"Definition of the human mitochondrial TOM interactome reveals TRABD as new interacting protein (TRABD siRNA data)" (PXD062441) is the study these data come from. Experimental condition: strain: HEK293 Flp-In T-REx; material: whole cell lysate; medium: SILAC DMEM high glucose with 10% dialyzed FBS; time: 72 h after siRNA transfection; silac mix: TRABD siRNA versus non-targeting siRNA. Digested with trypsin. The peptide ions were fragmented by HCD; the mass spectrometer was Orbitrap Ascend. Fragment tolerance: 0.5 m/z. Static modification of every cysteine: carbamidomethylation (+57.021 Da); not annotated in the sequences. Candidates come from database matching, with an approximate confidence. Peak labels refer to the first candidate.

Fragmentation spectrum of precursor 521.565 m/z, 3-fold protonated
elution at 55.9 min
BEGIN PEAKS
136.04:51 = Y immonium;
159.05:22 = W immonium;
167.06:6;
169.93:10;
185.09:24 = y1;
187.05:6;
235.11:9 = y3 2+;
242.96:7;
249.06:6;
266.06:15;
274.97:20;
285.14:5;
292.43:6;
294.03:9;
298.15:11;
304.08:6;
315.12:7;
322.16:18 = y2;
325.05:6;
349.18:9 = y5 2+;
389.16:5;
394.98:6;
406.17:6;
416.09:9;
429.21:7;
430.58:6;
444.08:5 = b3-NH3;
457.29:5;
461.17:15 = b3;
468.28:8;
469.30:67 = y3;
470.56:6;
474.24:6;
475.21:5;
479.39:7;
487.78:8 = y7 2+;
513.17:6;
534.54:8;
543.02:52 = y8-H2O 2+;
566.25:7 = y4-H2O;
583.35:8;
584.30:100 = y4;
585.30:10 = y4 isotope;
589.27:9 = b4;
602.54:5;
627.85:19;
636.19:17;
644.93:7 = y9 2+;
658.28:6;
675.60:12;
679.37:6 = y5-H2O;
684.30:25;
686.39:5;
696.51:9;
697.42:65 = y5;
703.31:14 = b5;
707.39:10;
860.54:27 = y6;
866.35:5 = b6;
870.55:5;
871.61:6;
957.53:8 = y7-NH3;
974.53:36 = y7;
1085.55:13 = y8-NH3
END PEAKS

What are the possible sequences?
NCWQNYLDFHR(+10)
Est. probability: 0.99

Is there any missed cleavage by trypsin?
No, none.

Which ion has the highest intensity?
That peak, m/z 584.30, is y4: the last 4 residues (DFHR), charge 1+.

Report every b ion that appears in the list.
b3, b4, b5 and b6.

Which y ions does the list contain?
y1, y2, y3, y4, y5, y6, y7 and y9.